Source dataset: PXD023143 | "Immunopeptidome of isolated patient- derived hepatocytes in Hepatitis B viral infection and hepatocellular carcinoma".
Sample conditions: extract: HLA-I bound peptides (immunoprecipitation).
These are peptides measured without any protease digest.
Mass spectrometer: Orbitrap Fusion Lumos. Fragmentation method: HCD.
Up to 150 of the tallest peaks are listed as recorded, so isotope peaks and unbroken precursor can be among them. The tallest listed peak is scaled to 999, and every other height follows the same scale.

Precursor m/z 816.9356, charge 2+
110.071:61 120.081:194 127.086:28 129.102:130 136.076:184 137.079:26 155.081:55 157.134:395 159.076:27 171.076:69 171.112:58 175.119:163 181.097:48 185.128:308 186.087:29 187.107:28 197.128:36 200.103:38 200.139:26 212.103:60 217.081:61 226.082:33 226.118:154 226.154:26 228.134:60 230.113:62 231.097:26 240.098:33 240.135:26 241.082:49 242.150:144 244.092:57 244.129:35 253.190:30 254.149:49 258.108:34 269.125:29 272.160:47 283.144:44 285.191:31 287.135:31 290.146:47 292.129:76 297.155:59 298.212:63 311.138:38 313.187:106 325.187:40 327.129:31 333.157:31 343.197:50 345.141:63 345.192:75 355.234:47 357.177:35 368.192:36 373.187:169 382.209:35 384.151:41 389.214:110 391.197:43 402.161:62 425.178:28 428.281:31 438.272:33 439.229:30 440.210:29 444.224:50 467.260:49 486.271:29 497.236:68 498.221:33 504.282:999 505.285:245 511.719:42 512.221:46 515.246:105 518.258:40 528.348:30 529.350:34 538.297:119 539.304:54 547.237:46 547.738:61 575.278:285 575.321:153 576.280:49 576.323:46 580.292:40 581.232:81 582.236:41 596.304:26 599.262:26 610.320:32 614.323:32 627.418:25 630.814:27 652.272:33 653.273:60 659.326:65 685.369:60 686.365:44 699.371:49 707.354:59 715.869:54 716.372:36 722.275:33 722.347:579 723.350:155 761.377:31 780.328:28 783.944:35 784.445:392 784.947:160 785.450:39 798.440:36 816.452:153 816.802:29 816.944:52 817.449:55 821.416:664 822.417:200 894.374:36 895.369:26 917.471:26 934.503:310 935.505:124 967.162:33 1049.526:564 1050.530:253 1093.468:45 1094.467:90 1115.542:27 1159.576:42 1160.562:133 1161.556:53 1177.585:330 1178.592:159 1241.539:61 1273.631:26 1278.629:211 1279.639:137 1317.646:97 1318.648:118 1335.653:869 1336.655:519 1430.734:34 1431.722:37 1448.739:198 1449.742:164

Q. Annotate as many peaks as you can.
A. 120.081 [Imm-F], 157.134 [a2], 159.076 [int GT], 171.112 [int IG], 175.119 [y1], 185.128 [b2], 212.103 [int TQ-H2O], 230.113 [int TQ], 244.092 [int QD], 254.149 [int IGT-H2O], 269.125 [int GTQ-H2O], 272.160 [int IGT], 287.135 [int GTQ], 290.146 [y2], 298.212 [b3], 327.129 [int TQD-H2O], 345.141 [int TQD], 355.234 [b4], 357.177 [int QDI], 389.214 [y3], 402.161 [int GTQD], 438.272 [b5-H2O], 518.258 [y4], 575.278 [y5], 576.280 [y5 iso1], 580.292 [y10-H2O 2+], 630.814 [y11-H2O 2+], 659.326 [y12-H2O 2+], 699.371 [b7], 715.869 [y13-H2O 2+], 716.372 [y13-H2O 2+ iso1], 722.347 [y6], 723.350 [y6 iso1], 821.416 [y7], 822.417 [y7 iso1], 917.471 [y8-NH3], 934.503 [y8], 935.505 [y8 iso1], 1049.526 [y9], 1050.530 [y9 iso1], 1159.576 [y10-H2O], 1160.562 [y10-NH3], 1161.556 [y10-NH3 iso1], 1177.585 [y10], 1178.592 [y10 iso1], 1278.629 [y11], 1279.639 [y11 iso1], 1317.646 [y12-H2O], 1318.648 [y12-H2O iso1], 1335.653 [y12], 1336.655 [y12 iso1], 1430.734 [y13-H2O], 1431.722 [y13-NH3], 1448.739 [y13], 1449.742 [y13 iso1]

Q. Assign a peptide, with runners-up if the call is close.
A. AIIGTQDIVFGEVDR
Estimated confidence: 0.99
Not ruled out: nothing close

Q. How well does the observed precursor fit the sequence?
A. The calculated m/z comes out at 816.9332, for an error of +2.9 ppm.

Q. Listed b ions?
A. b2, b3, b4 and b7.

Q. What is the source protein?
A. NADH dehydrogenase [ubiquinone] iron-sulfur protein 2, mitochondrial (NDUFS2, O75306), residues 449 to 463.

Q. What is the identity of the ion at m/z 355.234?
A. That peak, m/z 355.234, is b4: the first 4 residues (AIIG), charge 1+.